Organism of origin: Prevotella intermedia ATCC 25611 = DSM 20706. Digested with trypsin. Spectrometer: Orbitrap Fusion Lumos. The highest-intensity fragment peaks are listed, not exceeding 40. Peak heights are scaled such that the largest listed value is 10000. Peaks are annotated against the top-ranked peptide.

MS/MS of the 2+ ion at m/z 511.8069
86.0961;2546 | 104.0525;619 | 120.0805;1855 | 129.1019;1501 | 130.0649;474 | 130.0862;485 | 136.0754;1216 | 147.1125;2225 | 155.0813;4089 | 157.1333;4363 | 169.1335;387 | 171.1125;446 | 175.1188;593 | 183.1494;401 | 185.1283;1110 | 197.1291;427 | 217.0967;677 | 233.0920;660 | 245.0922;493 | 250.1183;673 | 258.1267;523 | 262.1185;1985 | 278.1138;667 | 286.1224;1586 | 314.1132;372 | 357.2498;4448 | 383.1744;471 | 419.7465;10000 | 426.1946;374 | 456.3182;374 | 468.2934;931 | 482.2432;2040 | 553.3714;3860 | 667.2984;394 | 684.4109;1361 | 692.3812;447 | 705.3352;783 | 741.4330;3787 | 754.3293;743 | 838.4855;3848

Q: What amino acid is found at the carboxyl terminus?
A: K, lysine.

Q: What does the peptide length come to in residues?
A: It contains 10 residues.

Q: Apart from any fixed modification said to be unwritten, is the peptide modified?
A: No, none to report.

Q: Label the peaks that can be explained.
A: 147.1125 y(1) | 357.2498 y(3) | 456.3182 y(4) | 553.3714 y(5) | 684.4109 y(6) | 741.4330 y(7) | 838.4855 y(8) | 419.7465 y(8)++ | 185.1283 b(2) | 129.1019 y(1)-H2O | 130.0862 y(1)-NH3 | 157.1333 a(2) | 155.0813 internal PG | 169.1335 internal PV-CO | 197.1291 internal PV | 286.1224 internal PGM | 383.1744 internal PGMP | 482.2432 internal PGMPV | 86.0961 imm L/I | 104.0525 imm M

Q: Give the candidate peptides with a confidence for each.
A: AIPGMPVPLK (near certain, 99%)

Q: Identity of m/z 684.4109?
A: What appears at m/z 684.4109 is y(6), namely the last 6 residues (MPVPLK), charge 1+.

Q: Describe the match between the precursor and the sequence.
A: Expected m/z 511.8070; deviation -0.2 ppm.

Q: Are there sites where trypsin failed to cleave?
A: No.

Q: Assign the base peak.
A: m/z 419.7465 is labelled y(8)++, which refers to the last 8 residues (PGMPVPLK), charge 2+.